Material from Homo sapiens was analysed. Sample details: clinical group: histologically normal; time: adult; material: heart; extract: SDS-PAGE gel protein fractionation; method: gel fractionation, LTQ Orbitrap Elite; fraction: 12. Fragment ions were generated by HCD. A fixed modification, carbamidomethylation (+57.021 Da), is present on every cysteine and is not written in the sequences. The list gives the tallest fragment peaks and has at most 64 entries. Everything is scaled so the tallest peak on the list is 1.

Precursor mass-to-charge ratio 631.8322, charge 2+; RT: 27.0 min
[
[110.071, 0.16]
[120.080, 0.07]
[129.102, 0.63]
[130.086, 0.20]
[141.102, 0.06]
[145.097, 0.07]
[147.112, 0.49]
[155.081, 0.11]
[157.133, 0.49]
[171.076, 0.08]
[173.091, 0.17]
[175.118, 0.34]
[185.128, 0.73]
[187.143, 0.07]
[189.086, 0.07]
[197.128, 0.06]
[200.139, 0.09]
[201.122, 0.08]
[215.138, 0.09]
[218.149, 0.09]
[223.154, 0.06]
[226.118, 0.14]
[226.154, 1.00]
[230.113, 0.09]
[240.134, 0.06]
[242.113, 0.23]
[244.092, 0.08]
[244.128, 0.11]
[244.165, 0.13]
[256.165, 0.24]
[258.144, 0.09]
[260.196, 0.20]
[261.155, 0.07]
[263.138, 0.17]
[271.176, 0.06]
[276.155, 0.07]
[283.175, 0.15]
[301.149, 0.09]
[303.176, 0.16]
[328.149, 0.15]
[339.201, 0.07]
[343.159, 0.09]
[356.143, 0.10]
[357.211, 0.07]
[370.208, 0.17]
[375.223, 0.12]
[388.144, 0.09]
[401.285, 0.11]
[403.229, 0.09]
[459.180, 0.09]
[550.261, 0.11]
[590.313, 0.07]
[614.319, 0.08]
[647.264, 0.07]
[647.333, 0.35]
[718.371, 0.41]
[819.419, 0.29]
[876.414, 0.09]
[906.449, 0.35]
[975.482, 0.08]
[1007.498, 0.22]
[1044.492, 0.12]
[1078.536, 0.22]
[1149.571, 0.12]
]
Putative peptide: LAATSTAGSQDIK [confident]
Modified residues: none
Elemental formula: C52H91N15O21
Share of listed intensity explained: 57%
Bonds covered: 11 of 12
Source protein: Alpha-1-syntrophin (SNTA1, Q13424)
Position in protein: 283-295
Organism: Homo sapiens
Observed mass: 1261.650 Da
Order not fixed by the main ion series: S9-Q10
Fragment annotation:
ion	m/z
y1-H2O	129.102
y1-NH3	130.086
int(AT-CO)	145.097
y1	147.112
int(AT-H2O)	155.081
a2	157.133
int(TS-H2O)	171.076
int(AT)	173.091
b2	185.128
int(TS)	189.086
int(AAT-H2O)	226.118
int(TAG)	230.113
int(QD)	244.092
int(AAT)	244.128
b3	256.165
y2	260.196
b4-H2O	339.201
b4	357.211
y3	375.223
int(GSQD)	388.144
y5	590.313
y6	647.333
y7	718.371
y8	819.419
y9	906.449
y10	1007.498
y11	1078.536
y12	1149.571